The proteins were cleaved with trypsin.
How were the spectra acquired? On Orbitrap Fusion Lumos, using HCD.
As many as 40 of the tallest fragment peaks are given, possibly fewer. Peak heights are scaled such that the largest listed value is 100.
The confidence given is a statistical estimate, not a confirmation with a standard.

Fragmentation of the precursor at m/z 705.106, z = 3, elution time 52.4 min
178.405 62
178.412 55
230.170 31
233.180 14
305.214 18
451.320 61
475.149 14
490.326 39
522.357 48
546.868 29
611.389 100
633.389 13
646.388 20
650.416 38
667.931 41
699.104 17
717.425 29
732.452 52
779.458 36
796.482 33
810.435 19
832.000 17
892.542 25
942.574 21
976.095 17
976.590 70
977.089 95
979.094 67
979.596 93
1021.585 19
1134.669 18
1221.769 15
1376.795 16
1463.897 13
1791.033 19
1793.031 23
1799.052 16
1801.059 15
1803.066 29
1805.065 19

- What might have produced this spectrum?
  (+304.21)-K(+304.21)LELELEQAK(+304.21)
Reliability: 0.99

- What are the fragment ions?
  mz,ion
305.214,whole tag
451.320,y1
490.326,b3²⁺
522.357,y2
546.868,b4²⁺
611.389,b5²⁺
633.389,y3-NH3
650.416,y3
667.931,b6²⁺
699.104,precursor-H2O³⁺
732.452,b7²⁺
779.458,y4
796.482,b8²⁺
832.000,b9²⁺
892.542,y5
1021.585,y6
1134.669,y7
1221.769,b5
1376.795,y9
1463.897,b7